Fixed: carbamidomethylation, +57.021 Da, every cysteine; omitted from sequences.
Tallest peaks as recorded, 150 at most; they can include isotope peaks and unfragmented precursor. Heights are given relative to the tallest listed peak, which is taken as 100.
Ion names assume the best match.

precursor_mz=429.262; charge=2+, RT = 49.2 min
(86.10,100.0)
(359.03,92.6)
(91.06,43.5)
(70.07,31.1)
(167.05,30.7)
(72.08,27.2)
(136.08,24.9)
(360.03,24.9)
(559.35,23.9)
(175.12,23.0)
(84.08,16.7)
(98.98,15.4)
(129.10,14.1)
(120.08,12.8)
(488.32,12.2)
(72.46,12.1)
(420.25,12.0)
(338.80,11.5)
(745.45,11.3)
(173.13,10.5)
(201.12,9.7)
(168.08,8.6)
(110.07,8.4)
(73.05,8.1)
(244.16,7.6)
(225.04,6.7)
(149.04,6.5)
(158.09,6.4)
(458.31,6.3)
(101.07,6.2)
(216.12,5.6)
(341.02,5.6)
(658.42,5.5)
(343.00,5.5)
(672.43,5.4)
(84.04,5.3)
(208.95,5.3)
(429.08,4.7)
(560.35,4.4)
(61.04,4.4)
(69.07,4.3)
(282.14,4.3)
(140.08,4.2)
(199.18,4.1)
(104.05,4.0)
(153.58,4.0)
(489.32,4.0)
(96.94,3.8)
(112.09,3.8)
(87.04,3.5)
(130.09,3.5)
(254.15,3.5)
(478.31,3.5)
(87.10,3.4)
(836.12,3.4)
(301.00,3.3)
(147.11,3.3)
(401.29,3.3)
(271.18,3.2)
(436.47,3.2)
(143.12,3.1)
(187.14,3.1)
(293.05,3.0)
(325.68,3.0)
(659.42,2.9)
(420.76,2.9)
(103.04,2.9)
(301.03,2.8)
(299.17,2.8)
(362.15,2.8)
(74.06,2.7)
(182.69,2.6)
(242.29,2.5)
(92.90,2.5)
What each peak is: 175.12 = y1 +R; 401.29 = y3 +LL; 488.32 = y4 +S; 559.35 = y5 +A; 672.43 = y6 +L; 299.17 = b3 +QGL; 168.08 = b2-18; 282.14 = b3-17; 101.07 = a1; 158.09 = a2; 271.18 = a3; 420.25 = parent-18^2+; 84.04 = immonium Q-17; 86.10 = immonium L/I; 112.09 = immonium R-17; 87.10 = immonium L/I M+1; 420.76 = parent-18^2+ M+1; 489.32 = y4 M+1
Top hit: QGLASLLR (prob. 98%)
Mods: none
Molecular formula: C37H68N12O11
Theoretical neutral mass: 856.5131 Da
Bond coverage: 5 of 7
Source protein: Ribosomal protein uS12 methylthiotransferase RimO (rimO, A0A0K2G721)
Residues: 259-266
Organism: Nitrospira moscoviensis
Order taken from the database: Q1-G2

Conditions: Organism(s): Nitrospira moscoviensis. Sample conditions: run type: fraction series; strain: M-1; genome: NZ_CP011801.1; material: cells; medium: NOB mineral salts medium with nitrite; setting: membrane bioreactor, steady state; extract: soluble protein fraction, high pH reversed-phase fractionated; fraction: high pH fraction 6. Proteins were digested with trypsin. Spectra were acquired on Q Exactive.